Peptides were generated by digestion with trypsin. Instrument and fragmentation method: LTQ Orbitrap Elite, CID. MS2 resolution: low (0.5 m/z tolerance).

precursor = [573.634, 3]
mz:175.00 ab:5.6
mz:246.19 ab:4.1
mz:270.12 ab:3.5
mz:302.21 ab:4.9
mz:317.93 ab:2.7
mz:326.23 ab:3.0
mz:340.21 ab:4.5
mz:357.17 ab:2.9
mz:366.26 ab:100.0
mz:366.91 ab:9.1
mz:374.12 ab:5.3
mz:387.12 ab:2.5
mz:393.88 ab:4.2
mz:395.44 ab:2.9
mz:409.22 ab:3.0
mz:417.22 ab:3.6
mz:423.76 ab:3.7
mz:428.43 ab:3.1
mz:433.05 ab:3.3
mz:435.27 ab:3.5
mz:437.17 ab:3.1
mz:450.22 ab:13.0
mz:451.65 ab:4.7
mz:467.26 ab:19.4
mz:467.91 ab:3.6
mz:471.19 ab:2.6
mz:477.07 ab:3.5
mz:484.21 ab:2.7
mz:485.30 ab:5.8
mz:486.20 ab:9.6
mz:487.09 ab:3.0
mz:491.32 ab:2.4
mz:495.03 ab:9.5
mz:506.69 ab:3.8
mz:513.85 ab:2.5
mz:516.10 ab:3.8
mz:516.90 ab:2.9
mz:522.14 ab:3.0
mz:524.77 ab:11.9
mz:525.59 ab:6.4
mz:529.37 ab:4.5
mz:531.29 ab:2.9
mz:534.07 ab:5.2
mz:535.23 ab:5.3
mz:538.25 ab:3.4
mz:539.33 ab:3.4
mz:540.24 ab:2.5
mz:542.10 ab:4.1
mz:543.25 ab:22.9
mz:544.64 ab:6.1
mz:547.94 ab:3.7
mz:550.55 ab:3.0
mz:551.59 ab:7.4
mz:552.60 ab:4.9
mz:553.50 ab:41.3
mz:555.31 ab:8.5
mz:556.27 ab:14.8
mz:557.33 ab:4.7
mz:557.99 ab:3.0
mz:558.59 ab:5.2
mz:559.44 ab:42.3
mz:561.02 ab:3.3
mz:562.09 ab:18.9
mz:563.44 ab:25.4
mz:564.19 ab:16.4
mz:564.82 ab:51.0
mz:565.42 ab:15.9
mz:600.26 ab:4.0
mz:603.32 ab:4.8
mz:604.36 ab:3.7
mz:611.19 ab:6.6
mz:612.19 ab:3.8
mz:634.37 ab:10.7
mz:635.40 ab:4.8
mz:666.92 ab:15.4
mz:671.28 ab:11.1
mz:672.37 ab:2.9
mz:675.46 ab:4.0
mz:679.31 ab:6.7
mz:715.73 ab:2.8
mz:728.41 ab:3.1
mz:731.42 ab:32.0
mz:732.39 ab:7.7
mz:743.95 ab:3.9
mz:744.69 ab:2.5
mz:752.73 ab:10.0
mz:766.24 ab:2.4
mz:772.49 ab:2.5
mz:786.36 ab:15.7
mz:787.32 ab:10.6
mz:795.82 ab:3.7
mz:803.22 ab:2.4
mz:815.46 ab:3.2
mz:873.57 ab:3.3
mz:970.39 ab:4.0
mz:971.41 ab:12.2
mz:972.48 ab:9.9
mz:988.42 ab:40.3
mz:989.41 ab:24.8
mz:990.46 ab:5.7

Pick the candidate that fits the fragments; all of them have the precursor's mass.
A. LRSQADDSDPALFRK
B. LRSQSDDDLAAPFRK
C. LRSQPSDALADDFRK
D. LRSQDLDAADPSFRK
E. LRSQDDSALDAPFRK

It is A, LRSQADDSDPALFRK. Number of matched b and y ions: 23 for A, 10 for B, 13 for C, 13 for D and 14 for E.

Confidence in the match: 99%
Fragment ions: 270.12 [b2+]; 340.21 [b3-NH3+]; 357.17 [b3+]; 366.26 [y6++]; 423.76 [y7++]; 450.22 [y3+]; 467.26 [y8++ or b4-H2O+]; 485.30 [b4+]; 486.20 [b9-NH3++ or b9-H2O++]; 495.03 [b9++]; 524.77 [y9++]; 538.25 [b5-H2O+]; 543.25 [b10++]; 556.27 [b5+]; 557.33 [b5+ 13C]; 563.44 [y4+]; 634.37 [y5+]; 671.28 [b6+]; 672.37 [b6+ 13C]; 731.42 [y6+]; 732.39 [y6+ 13C]; 786.36 [b7+]; 971.41 [b9-NH3+]; 988.42 [b9+]; 989.41 [b9+ 13C]